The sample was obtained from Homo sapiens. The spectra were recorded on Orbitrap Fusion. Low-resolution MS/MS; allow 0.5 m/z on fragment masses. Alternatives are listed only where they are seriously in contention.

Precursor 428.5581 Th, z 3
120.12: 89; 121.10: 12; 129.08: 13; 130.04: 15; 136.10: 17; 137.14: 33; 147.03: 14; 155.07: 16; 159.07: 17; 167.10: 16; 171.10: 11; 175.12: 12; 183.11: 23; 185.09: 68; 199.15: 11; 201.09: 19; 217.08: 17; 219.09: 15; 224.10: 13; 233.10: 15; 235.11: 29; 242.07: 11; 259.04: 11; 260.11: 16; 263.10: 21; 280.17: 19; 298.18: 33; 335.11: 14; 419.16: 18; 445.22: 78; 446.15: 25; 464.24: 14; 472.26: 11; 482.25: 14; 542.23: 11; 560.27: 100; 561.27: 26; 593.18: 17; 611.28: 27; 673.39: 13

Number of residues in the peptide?
Peptide length = 10 residues.

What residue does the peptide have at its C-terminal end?
The residue is arginine (R).

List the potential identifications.
#1 K[Label:13C(6)15N(2)]SEEEIDFLR[Label:13C(6)15N(4)], probability 99%

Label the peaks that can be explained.
imm. F (120.12) | y1-18 (167.10) | y1 (185.09) | b2 (224.10) | y2-18 (280.17) | y2 (298.18) | b3-18 (335.11) | y3 (445.22) | y3 M+1 (446.15) | b4-18 (464.24) | b4 (482.25) | y4-18 (542.23) | y4 (560.27) | y4 M+1 (561.27) | b5 (611.28) | y5 (673.39)